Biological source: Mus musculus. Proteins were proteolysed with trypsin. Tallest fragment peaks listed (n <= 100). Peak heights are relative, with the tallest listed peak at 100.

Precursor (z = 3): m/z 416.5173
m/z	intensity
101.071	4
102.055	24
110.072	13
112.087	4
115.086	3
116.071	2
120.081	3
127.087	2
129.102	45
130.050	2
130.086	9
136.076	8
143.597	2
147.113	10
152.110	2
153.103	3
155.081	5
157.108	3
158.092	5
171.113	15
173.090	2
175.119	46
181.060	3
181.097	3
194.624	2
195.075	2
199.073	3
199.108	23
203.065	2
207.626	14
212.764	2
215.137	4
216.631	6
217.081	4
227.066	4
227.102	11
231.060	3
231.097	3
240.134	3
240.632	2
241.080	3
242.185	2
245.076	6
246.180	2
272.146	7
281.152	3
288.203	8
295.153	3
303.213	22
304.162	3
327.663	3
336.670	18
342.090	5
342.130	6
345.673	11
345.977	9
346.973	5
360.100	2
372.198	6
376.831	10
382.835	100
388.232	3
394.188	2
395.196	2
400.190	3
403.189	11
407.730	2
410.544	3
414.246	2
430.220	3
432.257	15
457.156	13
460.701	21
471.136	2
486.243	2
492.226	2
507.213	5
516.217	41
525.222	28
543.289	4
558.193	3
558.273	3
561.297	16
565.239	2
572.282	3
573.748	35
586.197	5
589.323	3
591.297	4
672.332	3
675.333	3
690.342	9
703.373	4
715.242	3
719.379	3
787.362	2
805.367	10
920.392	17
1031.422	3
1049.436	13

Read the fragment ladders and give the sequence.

A neutral mass of 1246.530 Da follows from the precursor at m/z 416.5173 with charge 3+.

y-ion series, C-terminus onward, starting at 19.018 (water plus a proton):
y1 175.119: +156.101 = R
y2 303.213: +128.094 = K
y3 432.257: +129.044 = E
y4 561.297: +129.040 = E
y5 690.342: +129.045 = E
y6 805.367: +115.025 = D
y7 920.392: +115.025 = D
y8 1049.436: +129.044 = E
Final y -> MH+: 198.10 = a gap that may be P + T (this step gives no order)

These singly charged ions give only part of the sequence: [198.10]EDDEEEKR.

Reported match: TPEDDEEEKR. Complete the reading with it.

198.10 Da is TP, whose residues add up to 198.100.
Total: 1246.531 Da calculated, 1246.530 Da from the precursor.

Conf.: high
Interpreted peaks: 382.835 [y9+++] | 175.119 [y1] | 516.217 [y8-H2O++] | 573.748 [y9++] | 525.222 [y8++] | 102.055 [immonium E] | 199.108 [b2] | 303.213 [y2] | 460.701 [y7++] | 336.670 [y5-H2O++] | 920.392 [y7] | 561.297 [y4] | 432.257 [y3] | 171.113 [a2] | 207.626 [y3-H2O++] | 1049.436 [y8] | 457.156 [internal PEDD] | 227.102 [internal PE] | 403.189 [y6++] | 345.673 [y5++] | 805.367 [y6] | 690.342 [y5] | 272.146 [y4-H2O++] | 342.130 [internal PED] | 216.631 [y3++] | 245.076 [internal ED] | 342.090 [internal EDD-H2O] | 586.197 [internal PEDDE] | 158.092 [y1-NH3] | 227.066 [internal ED-H2O] | 112.087 [immonium R-NH3] | 217.081 [internal ED-CO] | 543.289 [y4-H2O] | 281.152 [y4++] | 672.332 [y5-H2O] | 715.242 [internal PEDDEE] | 1031.422 [y8-H2O] | 181.097 [b2-H2O] | 157.108 [y1-H2O] | 231.060 [internal DD] | 152.110 [y2++] | 394.188 [y6-H2O++] | 565.239 [y9-NH3++] | 143.597 [y2-NH3++] | 787.362 [y6-H2O] | 203.065 [internal DD-CO] | 360.100 [internal EDD] | 414.246 [y3-H2O]